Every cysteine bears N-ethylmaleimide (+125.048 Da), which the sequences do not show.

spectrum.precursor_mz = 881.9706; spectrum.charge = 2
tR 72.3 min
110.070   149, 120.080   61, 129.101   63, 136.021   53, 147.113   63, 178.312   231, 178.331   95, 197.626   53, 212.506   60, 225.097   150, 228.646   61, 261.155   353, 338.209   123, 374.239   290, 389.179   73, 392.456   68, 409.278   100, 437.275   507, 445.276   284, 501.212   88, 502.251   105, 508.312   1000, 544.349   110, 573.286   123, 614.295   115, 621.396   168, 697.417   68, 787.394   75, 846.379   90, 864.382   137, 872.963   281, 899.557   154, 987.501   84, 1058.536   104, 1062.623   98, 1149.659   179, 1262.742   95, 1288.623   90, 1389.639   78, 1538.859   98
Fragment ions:
mz,ion
110.070,immonium H
120.080,immonium F
129.101,y_1-H2O
147.113,y_1
225.097,b_2
501.212,b_4
614.295,b_5
846.379,b_7-H2O
864.382,b_7
872.963,precursor-H2O++
899.557,y_8
1062.623,y_9
1149.659,y_10
1262.742,y_11
1538.859,y_13
Proposed peptides:
1. HSEFISYPIQLVTTK (0.90)
Modifications: none
Precursor error: -2.0 ppm
Cleavages seen: 6 of 14
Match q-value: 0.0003
Neutral mass: 1761.927 Da
Residues whose order the peaks leave open: H1-S2, E3-F4, P8-T14

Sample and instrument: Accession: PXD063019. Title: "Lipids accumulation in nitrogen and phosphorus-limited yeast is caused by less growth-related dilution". The study covers Yarrowia lipolytica and Rhodotorula toruloides. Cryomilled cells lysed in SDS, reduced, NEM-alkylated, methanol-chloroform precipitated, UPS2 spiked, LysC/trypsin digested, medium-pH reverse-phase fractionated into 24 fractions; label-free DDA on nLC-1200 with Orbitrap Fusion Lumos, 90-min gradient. The peptides come from proteins digested with trypsin. Acquired with HCD fragmentation.